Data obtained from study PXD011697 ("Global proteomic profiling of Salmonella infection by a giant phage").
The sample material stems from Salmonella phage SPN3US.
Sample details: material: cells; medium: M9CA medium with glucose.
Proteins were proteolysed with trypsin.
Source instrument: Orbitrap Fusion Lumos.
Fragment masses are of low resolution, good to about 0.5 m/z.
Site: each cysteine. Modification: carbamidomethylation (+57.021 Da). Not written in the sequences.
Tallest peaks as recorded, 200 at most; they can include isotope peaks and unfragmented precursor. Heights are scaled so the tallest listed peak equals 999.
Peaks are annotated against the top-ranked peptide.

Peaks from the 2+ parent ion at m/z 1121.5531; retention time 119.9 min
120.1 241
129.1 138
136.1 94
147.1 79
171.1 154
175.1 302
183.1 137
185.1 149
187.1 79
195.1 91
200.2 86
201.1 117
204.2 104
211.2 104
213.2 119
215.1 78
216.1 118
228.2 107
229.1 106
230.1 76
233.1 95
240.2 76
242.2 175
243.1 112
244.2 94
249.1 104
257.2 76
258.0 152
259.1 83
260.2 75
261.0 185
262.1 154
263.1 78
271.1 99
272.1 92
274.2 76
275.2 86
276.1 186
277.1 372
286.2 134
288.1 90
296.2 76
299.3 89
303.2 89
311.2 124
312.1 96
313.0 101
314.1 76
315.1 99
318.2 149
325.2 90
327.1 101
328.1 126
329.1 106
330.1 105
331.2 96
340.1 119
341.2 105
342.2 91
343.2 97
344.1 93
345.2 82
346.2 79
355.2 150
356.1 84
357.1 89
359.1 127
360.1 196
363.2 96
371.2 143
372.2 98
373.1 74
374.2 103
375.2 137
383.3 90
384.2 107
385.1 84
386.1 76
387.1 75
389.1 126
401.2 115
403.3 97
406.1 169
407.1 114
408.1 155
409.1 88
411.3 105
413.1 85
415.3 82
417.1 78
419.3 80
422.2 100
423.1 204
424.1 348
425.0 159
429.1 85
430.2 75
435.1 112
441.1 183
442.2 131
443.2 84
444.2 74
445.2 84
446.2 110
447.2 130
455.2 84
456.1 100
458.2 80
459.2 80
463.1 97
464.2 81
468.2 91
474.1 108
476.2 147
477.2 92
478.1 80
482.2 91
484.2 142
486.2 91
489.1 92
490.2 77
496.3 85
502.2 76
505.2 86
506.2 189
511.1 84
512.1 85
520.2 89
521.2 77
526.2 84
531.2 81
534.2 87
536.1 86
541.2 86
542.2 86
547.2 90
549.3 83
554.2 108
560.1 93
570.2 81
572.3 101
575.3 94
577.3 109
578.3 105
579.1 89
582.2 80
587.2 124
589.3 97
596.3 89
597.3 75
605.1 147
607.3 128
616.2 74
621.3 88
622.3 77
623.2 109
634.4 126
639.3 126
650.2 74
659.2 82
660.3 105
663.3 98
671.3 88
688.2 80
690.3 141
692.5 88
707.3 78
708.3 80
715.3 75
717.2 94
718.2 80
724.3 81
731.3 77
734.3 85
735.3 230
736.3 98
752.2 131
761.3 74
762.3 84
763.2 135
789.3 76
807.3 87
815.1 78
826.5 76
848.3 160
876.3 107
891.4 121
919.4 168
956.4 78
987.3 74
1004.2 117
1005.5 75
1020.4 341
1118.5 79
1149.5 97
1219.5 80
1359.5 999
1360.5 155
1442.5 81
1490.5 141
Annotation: y1 at 175.1 | a2 at 249.1 | b2 at 277.1 | y3-18 at 357.1 | y3 at 375.2 | b3-18 at 406.1 | b3 at 424.1 | y4-17 at 489.1 | y4 at 506.2 | b4 at 511.1 | b5 at 582.2 | y5-18 at 616.2 | y5 at 634.4 | a7 at 724.3 | b7-18 at 734.3 | y6 at 735.3 | y6 13C at 736.3 | b7 at 752.2 | y7 at 848.3 | y8 at 919.4 | y9 at 1020.4 | y10 at 1149.5 | y12 at 1359.5 | y12 13C at 1360.5
ID: M[Oxidation]EFSAGLMPLETALTQMLSR
Est. probability: 0.65
Lower-ranked matches: MEFSAGLM[Oxidation]PLETALTQMLSR, probability 0.35
These differ only in where the modification sits.
Observed mass: 2241.092 Da